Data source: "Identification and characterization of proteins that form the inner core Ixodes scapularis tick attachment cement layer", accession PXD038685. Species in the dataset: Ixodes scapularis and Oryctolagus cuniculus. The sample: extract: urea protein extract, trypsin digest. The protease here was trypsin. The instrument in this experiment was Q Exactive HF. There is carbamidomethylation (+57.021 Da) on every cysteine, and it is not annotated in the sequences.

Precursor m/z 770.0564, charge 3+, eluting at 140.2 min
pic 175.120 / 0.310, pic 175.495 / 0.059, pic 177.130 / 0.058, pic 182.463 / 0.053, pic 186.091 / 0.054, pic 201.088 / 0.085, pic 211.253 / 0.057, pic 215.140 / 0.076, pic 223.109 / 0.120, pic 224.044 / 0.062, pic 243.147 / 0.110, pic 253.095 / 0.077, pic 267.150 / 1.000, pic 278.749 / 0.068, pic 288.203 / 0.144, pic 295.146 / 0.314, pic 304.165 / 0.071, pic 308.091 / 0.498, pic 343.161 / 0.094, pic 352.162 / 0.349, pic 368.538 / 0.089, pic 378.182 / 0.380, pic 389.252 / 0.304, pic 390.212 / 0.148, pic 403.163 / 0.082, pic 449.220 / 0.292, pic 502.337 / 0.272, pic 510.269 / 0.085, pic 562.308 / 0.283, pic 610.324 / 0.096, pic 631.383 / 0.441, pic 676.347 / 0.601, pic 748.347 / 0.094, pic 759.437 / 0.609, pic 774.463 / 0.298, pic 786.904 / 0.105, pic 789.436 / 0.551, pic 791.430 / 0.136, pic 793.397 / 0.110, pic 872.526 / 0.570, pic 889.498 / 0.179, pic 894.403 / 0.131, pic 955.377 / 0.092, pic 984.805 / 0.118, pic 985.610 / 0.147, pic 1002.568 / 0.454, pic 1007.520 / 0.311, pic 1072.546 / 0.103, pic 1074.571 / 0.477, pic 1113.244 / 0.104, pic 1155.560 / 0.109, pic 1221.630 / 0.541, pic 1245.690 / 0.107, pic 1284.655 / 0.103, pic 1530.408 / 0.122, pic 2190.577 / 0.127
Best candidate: FFNDIVDHVFGEVLNLACAK
Chance of being right: 0.90
Other possibilities: n/a
Mods: only the fixed ones
Monoisotopic mass: 2307.1358 Da
Error: +5.0 ppm
Cleavages seen: 9 of 19
Protein's organism: Ixodes scapularis
Observed mass: 2307.147 Da
Interpreted peaks:
a2	267.15
y6	676.35
y7	789.44
y11	1221.63
y10	1074.57
y3	378.18
internal-VDH	352.16
b2	295.15
y18 2+	1007.52
y4	449.22
y5	562.31
y14 2+	786.90
y19-NH3 2+	1072.55
internal-NDI	343.16